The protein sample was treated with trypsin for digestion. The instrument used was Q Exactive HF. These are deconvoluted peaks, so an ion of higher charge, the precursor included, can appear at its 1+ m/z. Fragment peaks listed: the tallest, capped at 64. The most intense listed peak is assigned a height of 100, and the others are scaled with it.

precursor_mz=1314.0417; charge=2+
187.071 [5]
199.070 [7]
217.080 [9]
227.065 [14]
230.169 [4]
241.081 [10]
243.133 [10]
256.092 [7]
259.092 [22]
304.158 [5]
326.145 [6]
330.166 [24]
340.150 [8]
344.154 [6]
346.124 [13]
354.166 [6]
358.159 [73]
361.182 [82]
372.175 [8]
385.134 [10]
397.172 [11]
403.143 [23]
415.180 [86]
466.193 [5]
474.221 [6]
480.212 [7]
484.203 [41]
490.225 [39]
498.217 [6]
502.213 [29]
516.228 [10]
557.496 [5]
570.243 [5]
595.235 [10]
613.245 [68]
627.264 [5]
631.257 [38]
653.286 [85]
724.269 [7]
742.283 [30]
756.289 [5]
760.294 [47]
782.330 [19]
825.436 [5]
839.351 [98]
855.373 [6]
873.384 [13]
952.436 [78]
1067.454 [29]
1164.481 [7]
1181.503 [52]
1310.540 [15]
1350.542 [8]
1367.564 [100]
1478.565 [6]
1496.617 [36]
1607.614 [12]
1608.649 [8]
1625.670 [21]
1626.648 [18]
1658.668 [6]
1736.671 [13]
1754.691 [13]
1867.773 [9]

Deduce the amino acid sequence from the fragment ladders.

The neutral mass of the precursor (m/z 1314.0417, 2+) is 2626.069 Da.

y-ion ladder, read starting at the C-terminus, from H2O plus a proton (19.018):
y2 304.158: +285.140 = a gap, perhaps E + R, or V + W
y3 361.182: +57.024 = G
y4 490.225: +129.043 = E
y5 653.286: +163.061 = Y
y6 782.330: +129.044 = E
y7 839.351: +57.021 = G
y8 952.436: +113.085 = L/I
y9 1067.454: +115.018 = D
y10 1181.503: +114.049 = N
y11 1310.540: +129.037 = E
y12 1367.564: +57.024 = G
y13 1496.617: +129.053 = E
y15 1754.691: +258.074 = a mass that would fit E + E
y16 1867.773: +113.082 = L/I
Step from the final y ion to the whole peptide (MH+): 759.30 = a stretch that the mass alone does not identify

The b series goes from the N-terminus, and its starting value is a proton (1.007):
b? 358.159: +357.152 = a stretch that the mass alone does not identify
b? 415.180: +57.021 = G
b? 502.213: +87.033 = S
b? 631.257: +129.044 = E
b? 760.294: +129.037 = E
b? 873.384: +113.090 = L/I

From these steps alone: <gap 357.152>GSEEL<gap 258.074>EGENDLGEYEG<gap 285.140>. Each L may be isoleucine.

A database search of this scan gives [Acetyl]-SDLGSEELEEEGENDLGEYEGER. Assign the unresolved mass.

[Acetyl]-SDL weighs 357.154, for the gap of 357.152.
EE weighs 258.085, for the gap of 258.074.
ER weighs 285.144, for the gap of 285.140.
The whole peptide comes to 2626.068 Da, against 2626.069 measured.

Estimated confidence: 99%
Assignments:
1367.564 y12
839.351 y7
415.180 b4
653.286 y5
361.182 y3
952.436 y8
358.159 b3
613.245 b6-H2O
1181.503 y10
760.294 b7
484.203 b5-H2O
490.225 y4
631.257 b6
1496.617 y13
742.283 b7-H2O
1067.454 y9
502.213 b5
330.166 a3
403.143 internal GSEE
259.092 internal EE
782.330 y6
1310.540 y11
227.065 b2-H2O
1754.691 y15
1736.671 y15-H2O
346.124 internal SEE
873.384 b8
397.172 b4-H2O
243.133 internal EL
241.081 internal EE-H2O
217.080 a2
1867.773 y16
1350.542 y12-NH3
340.150 b3-H2O
372.175 internal EEL
1164.481 y10-NH3
344.154 y3-NH3
474.221 a5
354.166 internal EEL-H2O
855.373 b8-H2O
187.071 internal EG
304.158 y2